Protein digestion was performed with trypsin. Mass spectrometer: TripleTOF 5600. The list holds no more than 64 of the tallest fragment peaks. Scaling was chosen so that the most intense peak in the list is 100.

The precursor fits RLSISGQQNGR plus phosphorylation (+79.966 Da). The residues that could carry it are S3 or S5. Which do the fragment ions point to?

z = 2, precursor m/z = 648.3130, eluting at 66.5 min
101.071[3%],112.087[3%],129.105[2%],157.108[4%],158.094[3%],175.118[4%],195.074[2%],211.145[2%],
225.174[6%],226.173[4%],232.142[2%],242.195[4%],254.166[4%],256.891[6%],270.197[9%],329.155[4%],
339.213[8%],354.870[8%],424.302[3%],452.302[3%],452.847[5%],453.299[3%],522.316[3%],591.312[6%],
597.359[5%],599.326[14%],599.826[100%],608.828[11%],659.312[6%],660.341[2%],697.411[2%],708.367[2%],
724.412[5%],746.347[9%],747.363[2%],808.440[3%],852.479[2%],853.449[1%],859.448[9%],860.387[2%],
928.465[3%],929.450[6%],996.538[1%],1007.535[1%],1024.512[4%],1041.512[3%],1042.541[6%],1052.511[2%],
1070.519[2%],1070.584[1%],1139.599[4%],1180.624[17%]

The site is S3, and the peptide is written RLS[Phospho]ISGQQNGR. The site that agrees with y7 at 746.347 and y8 at 859.448 is S3 and not S5.

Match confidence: high
Assignments: 101.07 imm. Q, 112.09 imm. R-NH3, 157.11 y1-H2O, 158.09 y1-NH3, 175.12 y1, 232.14 y2, 242.20 a2, 270.20 b2, 329.16 y3-NH3, 339.21 b3-H3PO4, 452.30 b4-H3PO4, 599.33 prec-H3PO4++, 659.31 y6, 724.41 b7-H3PO4, 746.35 y7, 852.48 b8-H3PO4, 859.45 y8, 928.47 y9-H3PO4